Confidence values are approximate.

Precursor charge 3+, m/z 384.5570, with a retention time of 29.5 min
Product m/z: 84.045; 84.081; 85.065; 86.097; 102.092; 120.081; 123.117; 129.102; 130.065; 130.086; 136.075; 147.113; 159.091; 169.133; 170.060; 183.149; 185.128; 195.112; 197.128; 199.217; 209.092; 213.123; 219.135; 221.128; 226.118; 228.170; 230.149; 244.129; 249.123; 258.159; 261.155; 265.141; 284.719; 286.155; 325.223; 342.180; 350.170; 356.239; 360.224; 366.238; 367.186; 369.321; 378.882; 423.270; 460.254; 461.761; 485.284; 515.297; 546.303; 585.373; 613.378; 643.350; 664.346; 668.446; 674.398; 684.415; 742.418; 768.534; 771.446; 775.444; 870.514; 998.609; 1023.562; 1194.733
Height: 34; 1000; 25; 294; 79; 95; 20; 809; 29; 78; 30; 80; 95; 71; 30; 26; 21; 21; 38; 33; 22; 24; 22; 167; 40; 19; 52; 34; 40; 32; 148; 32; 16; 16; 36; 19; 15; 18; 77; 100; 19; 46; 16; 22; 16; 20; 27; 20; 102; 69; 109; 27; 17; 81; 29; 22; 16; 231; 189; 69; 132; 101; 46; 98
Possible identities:
* KTFTKWVNK (confidence 99%)
Molecular formula: C55H86N14O13
Monoisotopic mass: 1150.6499 Da
Share of listed intensity explained: 53%
Bonds covered: 8 of 8
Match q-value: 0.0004
Precursor neutral mass: 1150.649 Da
Order not shown by the fragments: none
Fragment matches: 84.081 = imm(K-NH3) | 129.102 = y1-H2O | 261.155 = y2 | 546.303 = y4 | 120.081 = imm(F) | 159.091 = imm(W) | 147.113 = y1 | 130.086 = y1-NH3 | 360.224 = y3 | 775.444 = y6 | 230.149 = b2 | 1023.562 = y8 | 244.129 = y2-NH3 | 265.141 = y4-NH3^2 | 674.398 = y5 | 213.123 = b2-NH3 | 461.761 = y7^2 | 378.882 = precursor-NH3^3 | 460.254 = b4-H2O

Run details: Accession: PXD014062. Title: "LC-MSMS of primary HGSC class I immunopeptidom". Derived from Homo sapiens. Conditions of this sample: material: ovarian tumor tissue; clinical group: high-grade serous ovarian carcinoma; extract: MHC class I immunoprecipitated peptides (W6/32). Peptides analyzed as is, no protease digest. The mass spectrometer was Q Exactive HF.